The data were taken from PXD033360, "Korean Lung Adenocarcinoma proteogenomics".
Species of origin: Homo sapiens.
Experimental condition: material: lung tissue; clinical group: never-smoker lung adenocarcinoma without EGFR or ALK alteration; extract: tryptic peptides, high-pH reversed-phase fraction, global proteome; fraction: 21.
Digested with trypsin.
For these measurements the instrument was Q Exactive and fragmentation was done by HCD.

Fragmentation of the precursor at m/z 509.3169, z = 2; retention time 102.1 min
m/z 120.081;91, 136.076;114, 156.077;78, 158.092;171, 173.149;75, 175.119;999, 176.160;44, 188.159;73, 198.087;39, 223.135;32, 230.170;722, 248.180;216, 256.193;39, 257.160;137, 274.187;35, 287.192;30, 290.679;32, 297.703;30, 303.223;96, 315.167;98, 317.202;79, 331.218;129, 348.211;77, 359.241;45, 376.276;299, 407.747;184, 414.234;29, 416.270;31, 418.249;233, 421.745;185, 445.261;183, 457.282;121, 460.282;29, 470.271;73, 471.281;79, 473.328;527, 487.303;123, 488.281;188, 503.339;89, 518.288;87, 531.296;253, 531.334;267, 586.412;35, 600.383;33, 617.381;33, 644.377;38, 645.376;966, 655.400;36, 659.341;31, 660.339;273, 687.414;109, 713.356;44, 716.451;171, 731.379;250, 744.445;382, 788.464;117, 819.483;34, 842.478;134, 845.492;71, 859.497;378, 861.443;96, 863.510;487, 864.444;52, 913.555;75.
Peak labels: 175.119: y1 +R, 274.187: y2 +V, 487.303: y4 +NV, 600.383: y5 +I, 687.414: y6 +S, 331.218: b1 +[TMT6plex]-T, 418.249: b2 +S, 531.334: b3 +I, 645.376: b4 +N, 744.445: b5 +V, 158.092: y1-NH3, 257.160: y2-NH3, 470.271: y4-NH3, 303.223: a1, 503.339: a3, 617.381: a4, 716.451: a5, 315.167: int. SIN, 414.234: int. SINV, 230.170: whole tag
Assignment: [TMT6plex]-TSINVVR, 60%; alternatively [TMT6plex]-TSLNVVR, 35%
Mass alone cannot separate the I and L versions.
Precursor neutral mass: 1016.619 Da